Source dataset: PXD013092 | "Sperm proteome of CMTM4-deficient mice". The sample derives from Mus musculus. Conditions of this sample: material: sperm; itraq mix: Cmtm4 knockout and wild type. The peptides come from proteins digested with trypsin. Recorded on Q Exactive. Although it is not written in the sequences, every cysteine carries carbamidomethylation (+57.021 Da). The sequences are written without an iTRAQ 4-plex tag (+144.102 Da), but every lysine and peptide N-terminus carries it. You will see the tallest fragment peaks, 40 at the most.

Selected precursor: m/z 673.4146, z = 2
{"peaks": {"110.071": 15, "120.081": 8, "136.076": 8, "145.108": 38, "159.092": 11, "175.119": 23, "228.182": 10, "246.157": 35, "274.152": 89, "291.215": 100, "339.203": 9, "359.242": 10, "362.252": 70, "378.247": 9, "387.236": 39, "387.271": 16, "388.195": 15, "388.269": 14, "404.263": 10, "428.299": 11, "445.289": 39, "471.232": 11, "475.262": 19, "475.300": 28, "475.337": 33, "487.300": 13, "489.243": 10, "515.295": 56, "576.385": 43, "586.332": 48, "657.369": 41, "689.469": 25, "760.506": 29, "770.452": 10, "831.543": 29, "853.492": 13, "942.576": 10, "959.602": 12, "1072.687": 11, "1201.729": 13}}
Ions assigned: tag ion (145.108), a1 (246.157), b1 (274.152), y1 (291.215), a2 (359.242), y2 (362.252), b2 (387.236), y3 (475.337), a3 (487.300), b3 (515.295), y4 (576.385), b4 (586.332), b5 (657.369), y5 (689.469), y6 (760.506), b6 (770.452), y7 (831.543), b7-18 (853.492), y8-17 (942.576), y8 (959.602), y9 (1072.687)
Possible sequences:
  EIQAALTLAK, probability 99%
Modified residues: only the fixed ones
Mass error: -5.5 ppm
Bond coverage: 9 of 9
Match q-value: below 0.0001
Order not shown by the fragments: none